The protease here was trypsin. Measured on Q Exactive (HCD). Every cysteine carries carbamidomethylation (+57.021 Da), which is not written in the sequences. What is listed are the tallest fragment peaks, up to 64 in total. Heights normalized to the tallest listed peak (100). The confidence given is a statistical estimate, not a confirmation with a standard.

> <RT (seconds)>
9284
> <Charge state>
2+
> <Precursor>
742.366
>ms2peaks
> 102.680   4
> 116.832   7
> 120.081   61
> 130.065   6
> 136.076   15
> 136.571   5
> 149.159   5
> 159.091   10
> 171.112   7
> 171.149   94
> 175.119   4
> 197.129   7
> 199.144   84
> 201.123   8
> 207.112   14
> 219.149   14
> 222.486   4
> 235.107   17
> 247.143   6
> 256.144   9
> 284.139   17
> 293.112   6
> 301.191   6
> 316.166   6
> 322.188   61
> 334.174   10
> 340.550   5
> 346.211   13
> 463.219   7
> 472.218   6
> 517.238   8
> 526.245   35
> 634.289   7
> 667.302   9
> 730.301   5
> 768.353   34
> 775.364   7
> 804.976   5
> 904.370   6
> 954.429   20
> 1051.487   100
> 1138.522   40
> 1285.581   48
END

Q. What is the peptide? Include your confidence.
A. VVFSPWTETDFR (confidence 99%)

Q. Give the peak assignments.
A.
| m/z | ion |
|---|---|
| 120.08 | imm. F |
| 159.09 | imm. W |
| 171.15 | a2+ |
| 175.12 | y1+ |
| 199.14 | b2+ |
| 207.11 | internal-FS-CO |
| 219.15 | internal-VF-CO |
| 235.11 | internal-FS |
| 247.14 | internal-VF |
| 256.14 | internal-PW-CO |
| 284.14 | internal-PW |
| 316.17 | internal-VFS-H2O |
| 322.19 | y2+ |
| 334.17 | internal-VFS |
| 346.21 | b3+ |
| 472.22 | internal-SPWT |
| 517.24 | y8-H2O++ |
| 526.25 | y8++ |
| 634.29 | y10-H2O++ |
| 667.30 | y5+ |
| 730.30 | internal-PWTETD |
| 768.35 | y6+ |
| 954.43 | y7+ |
| 1051.49 | y8+ |
| 1138.52 | y9+ |
| 1285.58 | y10+ |

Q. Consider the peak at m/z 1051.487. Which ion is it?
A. The peak at m/z 1051.487 is y8+: the last 8 residues (PWTETDFR), charge 1+.

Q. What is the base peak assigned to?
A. The peak at m/z 1051.487 belongs to y8+, i.e. the last 8 residues (PWTETDFR), charge 1+.

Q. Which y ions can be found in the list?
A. y1, y2, y5, y6, y7, y8, y9 and y10.